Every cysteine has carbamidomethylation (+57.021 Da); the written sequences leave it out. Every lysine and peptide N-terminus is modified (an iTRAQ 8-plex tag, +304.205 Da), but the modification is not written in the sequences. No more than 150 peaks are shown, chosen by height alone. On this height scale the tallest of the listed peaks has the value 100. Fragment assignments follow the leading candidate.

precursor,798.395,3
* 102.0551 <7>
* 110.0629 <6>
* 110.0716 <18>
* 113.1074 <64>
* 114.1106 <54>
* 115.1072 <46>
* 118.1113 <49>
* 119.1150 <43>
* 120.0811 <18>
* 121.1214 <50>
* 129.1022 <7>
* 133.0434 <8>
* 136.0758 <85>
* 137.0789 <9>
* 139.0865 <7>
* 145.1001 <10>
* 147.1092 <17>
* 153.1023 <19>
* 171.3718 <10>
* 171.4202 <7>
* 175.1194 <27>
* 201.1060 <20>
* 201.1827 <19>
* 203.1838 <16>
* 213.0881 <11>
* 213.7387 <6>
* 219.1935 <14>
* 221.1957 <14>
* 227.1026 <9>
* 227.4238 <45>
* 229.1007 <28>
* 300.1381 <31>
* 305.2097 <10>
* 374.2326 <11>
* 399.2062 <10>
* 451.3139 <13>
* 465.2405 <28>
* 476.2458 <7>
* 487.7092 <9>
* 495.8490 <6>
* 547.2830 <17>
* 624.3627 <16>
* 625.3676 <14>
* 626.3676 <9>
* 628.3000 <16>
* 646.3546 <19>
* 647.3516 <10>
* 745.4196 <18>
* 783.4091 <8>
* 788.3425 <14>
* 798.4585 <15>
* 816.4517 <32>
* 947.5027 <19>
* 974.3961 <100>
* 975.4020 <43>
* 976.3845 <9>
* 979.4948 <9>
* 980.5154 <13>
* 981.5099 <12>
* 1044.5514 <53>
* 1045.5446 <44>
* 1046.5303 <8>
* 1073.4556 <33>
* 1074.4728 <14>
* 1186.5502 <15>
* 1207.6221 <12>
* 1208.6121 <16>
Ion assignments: y1 +R (175.12), y4 +TAE (476.25), y5 +A (547.28), y6 +V (646.35), y7 +V (745.42), y8 +A (816.45), y9 +M (947.50), y10 +P (1044.55), y11 +Y (1207.62), b1 +C (465.24), b2 +Y (628.30), b3 +C (788.34), b5 +AD (974.40), b6 +V (1073.46), b7 +I (1186.55), internal PM-CO (201.11), internal PM (229.10), internal PMA (300.14), internal PMAV (399.21), imm. E (102.06), imm. C(cam) (133.04), imm. Y (136.08), whole tag (305.21), tag reporter (113.11), tag reporter (114.11), tag reporter (115.11), tag reporter (118.11), tag reporter (119.12), tag reporter (121.12), imm. Y isotope (137.08), b5 isotope (975.40)
Assignment: CYCADVIYPMAVVATAER [90%]
Modifications: only the fixed ones
Elemental formula: C97[13C]7H165N26[15N]O31S3
Intensity explained: 66%
Cleavages seen: 14 of 17
Protein: Rae1 protein homolog (RAE1, A0A8C2NXI1)
Precursor neutral mass: 2392.163 Da
Residues the ladder does not order: A4-D5, T15-E17

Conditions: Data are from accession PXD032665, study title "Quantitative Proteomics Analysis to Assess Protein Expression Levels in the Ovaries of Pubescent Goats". The sample was obtained from Capra hircus. The sample: strain: Anhui white goat; material: ovary; itraq mix: prepubertal and pubertal ovaries. Cleaved with trypsin. Spectra were acquired on Q Exactive HF.